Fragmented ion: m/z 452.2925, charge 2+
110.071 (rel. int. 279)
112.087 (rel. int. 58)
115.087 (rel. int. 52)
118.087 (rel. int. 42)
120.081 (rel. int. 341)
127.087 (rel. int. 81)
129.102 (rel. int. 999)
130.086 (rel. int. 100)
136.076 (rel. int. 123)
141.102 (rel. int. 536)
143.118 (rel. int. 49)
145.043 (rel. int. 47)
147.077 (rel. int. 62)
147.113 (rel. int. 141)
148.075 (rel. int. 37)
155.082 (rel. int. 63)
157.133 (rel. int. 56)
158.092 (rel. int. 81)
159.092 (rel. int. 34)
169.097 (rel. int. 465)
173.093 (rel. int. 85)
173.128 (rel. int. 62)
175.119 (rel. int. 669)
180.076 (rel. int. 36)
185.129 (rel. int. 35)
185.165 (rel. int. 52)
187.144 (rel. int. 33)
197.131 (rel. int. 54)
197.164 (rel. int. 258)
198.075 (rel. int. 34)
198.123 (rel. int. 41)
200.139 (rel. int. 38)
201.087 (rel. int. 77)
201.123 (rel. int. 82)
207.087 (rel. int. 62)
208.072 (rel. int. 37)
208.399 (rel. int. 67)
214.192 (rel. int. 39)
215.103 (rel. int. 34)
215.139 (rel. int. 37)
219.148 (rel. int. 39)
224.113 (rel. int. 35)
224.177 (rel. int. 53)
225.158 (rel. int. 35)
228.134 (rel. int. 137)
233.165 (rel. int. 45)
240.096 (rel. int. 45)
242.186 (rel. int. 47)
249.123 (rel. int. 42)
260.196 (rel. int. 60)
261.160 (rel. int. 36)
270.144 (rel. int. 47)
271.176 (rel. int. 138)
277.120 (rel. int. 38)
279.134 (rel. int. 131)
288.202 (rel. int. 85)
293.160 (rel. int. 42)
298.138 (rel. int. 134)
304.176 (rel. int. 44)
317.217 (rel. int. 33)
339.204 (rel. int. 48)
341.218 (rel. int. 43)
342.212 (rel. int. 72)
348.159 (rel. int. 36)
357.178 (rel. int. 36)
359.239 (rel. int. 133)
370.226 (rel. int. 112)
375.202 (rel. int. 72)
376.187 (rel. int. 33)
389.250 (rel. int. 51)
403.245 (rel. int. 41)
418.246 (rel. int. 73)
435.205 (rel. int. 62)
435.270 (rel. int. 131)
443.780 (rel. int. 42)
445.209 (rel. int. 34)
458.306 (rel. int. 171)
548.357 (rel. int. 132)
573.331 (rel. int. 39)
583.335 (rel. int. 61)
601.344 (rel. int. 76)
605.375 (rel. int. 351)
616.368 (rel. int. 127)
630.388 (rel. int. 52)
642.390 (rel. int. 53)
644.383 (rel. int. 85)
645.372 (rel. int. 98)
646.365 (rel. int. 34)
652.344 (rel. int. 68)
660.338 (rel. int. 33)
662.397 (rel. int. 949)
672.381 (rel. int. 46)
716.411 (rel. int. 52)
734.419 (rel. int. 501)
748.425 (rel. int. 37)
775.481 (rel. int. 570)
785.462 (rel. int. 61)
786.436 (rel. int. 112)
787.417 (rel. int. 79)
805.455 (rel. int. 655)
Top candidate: KINLFLR (confidence 99%)
PTMs: none
Error: +0.3 ppm
Intensity explained: 30%
Bonds covered: 6 of 6
Order not shown by the fragments: none
Fragment annotation:
  112.087 imm(R-NH3)
  120.081 imm(F)
  158.092 y1-NH3
  175.119 y1
  214.192 a2
  224.177 b2-H2O
  225.158 b2-NH3
  242.186 b2
  271.176 y2-NH3
  288.202 y2
  339.204 b3-NH3
  341.218 int. INL
  375.202 int. NLF
  418.246 y3-NH3
  435.270 y3
  443.780 precursor-NH3^2
  548.357 y4
  645.372 y5-NH3
  662.397 y5
  775.481 y6

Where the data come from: Enzyme: trypsin. Mass spectrometer Q Exactive, fragmentation HCD.